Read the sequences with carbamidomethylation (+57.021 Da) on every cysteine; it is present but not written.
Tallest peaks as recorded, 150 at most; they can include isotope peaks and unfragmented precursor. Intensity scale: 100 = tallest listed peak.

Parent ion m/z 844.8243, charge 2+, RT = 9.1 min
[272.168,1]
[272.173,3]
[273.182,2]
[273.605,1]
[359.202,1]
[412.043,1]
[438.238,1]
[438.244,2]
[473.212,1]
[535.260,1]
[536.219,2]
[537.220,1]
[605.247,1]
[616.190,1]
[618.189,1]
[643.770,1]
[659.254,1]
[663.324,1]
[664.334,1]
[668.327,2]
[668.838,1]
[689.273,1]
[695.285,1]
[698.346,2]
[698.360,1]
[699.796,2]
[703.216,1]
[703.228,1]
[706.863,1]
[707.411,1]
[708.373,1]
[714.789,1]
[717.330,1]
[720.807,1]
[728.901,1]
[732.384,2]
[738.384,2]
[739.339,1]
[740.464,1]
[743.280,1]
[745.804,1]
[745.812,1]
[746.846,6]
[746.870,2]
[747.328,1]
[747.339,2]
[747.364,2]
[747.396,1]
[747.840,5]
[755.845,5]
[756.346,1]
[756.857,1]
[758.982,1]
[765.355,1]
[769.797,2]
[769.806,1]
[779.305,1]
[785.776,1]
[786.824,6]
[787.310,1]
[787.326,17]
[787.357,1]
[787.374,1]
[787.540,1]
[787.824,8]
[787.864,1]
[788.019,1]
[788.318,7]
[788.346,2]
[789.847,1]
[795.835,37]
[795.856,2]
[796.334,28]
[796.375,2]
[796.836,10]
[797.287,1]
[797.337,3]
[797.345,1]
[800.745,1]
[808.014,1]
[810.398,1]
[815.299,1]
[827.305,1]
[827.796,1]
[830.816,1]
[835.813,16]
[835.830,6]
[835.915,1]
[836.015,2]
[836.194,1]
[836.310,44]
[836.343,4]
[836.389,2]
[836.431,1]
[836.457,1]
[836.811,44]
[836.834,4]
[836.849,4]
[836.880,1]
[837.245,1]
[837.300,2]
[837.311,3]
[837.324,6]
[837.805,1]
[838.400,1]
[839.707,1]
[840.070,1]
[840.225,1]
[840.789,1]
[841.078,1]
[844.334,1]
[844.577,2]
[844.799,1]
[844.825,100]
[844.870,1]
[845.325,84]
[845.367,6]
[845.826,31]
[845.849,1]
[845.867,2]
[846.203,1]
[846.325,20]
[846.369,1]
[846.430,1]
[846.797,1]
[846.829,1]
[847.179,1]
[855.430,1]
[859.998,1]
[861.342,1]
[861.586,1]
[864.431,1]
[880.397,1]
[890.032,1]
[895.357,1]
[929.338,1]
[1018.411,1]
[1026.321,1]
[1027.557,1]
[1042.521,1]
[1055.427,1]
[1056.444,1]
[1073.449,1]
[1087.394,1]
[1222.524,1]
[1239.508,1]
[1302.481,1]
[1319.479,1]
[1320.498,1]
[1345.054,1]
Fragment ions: 272.173 [y2 +PR], 536.219 [y4 +PS(+79.97)], 703.216 [y5 +S(+79.97)], 1026.321 [y7 +S(+79.97)R], 535.260 [b4], 663.324 [b5 +Q], 438.244 [y4-H3PO4], 605.247 [y5-H3PO4], 1055.427 [b8-H3PO4], 1319.479 [b10-H3PO4], 795.835 [parent-H3PO4++], 835.813 [parent-H2O++], 836.310 [parent-NH3++], 537.220 [y4 M+1], 796.334 [parent-H3PO4++ M+1], 796.836 [parent-H3PO4++ M+2], 797.337 [parent-H3PO4++ M+3], 797.345 [parent-H3PO4++ M+3]
Candidate: QYSRQS(+79.97)RS(+79.97)PS(+79.97)PR
Confidence: low
Observed mass: 1687.634 Da

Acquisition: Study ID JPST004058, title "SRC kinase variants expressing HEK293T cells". Sample organism: Homo sapiens. Sample conditions: strain: HEK293T; material: cell lysate; extract: TiO2 phosphopeptide enrichment. Enzyme: trypsin.